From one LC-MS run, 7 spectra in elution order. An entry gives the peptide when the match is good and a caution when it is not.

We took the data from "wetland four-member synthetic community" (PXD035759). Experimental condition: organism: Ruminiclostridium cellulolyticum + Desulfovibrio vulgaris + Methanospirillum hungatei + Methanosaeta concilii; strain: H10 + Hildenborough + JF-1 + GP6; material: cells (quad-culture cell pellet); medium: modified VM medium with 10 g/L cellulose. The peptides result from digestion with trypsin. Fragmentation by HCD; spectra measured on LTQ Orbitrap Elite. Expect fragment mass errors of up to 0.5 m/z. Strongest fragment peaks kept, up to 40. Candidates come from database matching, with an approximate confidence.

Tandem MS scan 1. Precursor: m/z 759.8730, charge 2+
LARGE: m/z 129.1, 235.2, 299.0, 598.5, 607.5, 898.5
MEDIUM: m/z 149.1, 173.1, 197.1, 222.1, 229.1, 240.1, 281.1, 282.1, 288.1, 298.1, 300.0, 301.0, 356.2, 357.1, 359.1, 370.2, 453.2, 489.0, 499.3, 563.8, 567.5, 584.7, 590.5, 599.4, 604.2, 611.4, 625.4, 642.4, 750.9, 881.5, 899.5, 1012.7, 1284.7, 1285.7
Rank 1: no reliable match

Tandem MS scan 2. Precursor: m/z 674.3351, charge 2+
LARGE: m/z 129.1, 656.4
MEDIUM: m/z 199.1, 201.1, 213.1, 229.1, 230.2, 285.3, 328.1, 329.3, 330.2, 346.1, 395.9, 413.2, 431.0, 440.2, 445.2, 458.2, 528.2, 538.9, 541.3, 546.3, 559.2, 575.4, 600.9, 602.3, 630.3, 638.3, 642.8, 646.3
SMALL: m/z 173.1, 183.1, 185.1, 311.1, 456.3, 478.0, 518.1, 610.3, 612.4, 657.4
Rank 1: no reliable match

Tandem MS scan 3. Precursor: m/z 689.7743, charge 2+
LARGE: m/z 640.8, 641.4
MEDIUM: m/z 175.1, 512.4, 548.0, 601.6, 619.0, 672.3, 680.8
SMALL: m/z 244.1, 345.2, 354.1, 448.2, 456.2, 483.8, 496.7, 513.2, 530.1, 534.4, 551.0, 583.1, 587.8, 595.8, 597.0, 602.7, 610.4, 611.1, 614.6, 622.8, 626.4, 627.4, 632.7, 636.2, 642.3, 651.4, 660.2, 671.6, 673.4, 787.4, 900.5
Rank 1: unknown

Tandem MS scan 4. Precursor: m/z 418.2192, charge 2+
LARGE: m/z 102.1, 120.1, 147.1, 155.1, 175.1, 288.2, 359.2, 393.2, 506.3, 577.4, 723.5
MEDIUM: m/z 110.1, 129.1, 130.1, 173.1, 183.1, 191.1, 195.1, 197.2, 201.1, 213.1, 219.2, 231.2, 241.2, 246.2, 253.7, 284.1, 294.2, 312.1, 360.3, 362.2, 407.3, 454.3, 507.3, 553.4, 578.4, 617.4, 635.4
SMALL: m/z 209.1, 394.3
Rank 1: EEAFAIR (probable)
Annotation:
y1: 175.1
y2: 288.2
y3: 359.2
y4: 506.3
y4(2+): 253.7
y5: 577.4
b2-18: 241.2
b3-18: 312.1
a1: 102.1
a2: 231.2
imm(F): 120.1
y3 iso1: 360.3
y4 iso1: 507.3
y5 iso1: 578.4

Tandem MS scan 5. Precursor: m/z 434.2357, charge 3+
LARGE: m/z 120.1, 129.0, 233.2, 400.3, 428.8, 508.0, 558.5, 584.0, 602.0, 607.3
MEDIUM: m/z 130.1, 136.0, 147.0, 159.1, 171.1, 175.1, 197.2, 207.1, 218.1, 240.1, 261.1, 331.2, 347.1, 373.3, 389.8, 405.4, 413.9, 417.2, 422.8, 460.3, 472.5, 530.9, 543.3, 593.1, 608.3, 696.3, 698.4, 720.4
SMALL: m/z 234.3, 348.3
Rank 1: no confident match

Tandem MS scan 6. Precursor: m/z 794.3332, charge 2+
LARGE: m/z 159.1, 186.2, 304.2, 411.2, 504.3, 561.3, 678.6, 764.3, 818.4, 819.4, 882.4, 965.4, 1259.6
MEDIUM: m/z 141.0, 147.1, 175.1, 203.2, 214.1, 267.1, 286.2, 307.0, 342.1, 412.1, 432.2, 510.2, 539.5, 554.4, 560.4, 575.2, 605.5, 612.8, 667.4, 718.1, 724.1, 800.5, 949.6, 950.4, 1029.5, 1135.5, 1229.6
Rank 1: unidentified

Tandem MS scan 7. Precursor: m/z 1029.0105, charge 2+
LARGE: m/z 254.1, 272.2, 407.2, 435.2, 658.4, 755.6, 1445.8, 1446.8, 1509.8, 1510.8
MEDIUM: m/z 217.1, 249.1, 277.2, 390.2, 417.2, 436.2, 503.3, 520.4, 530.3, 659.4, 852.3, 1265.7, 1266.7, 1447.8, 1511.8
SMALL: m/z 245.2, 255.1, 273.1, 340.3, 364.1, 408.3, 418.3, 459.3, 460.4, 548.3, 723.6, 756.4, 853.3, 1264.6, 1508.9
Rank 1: no peptide assigned